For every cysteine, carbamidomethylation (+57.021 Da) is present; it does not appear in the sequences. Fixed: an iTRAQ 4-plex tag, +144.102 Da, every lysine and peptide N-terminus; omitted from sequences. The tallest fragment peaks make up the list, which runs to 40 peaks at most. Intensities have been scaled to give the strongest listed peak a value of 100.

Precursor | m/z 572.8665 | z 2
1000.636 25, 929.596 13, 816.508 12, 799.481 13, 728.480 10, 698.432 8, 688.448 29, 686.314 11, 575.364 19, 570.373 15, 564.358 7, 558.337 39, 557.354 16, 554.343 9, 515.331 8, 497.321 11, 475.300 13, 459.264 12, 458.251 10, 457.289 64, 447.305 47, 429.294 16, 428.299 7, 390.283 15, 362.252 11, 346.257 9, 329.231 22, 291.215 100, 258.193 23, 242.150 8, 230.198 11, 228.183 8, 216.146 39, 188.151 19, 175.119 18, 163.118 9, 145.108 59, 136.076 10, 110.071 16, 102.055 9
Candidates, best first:
* ALQIQGVK, 0.99
Formula: C46[13C]6H93N13[15N]2O13; Matched intensity: 70%; Backbone bonds with an ion: 7 of 7; Observed mass: 1143.718 Da
Interpreted peaks: y1 = 291.215 | y2 = 390.283 | y3 = 447.305 | y4 = 575.364 | y5 = 688.448 | y6 = 816.508 | y7 = 929.596 | b1 = 216.146 | b2 = 329.231 | b3 = 457.289 | b4 = 570.373 | b5 = 698.432 | y4-H2O = 557.354 | y4-NH3 = 558.337 | y6-NH3 = 799.481 | a1 = 188.151 | a3 = 429.294 | p-NH3(2+) = 564.358 | internal LQ = 242.150 | intact tag = 145.108

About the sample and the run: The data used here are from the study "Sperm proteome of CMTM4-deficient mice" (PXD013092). The biological material was derived from Mus musculus. Sample details: material: sperm; itraq mix: Cmtm4 knockout and wild type. The proteins were cleaved with trypsin. Instrument: Q Exactive.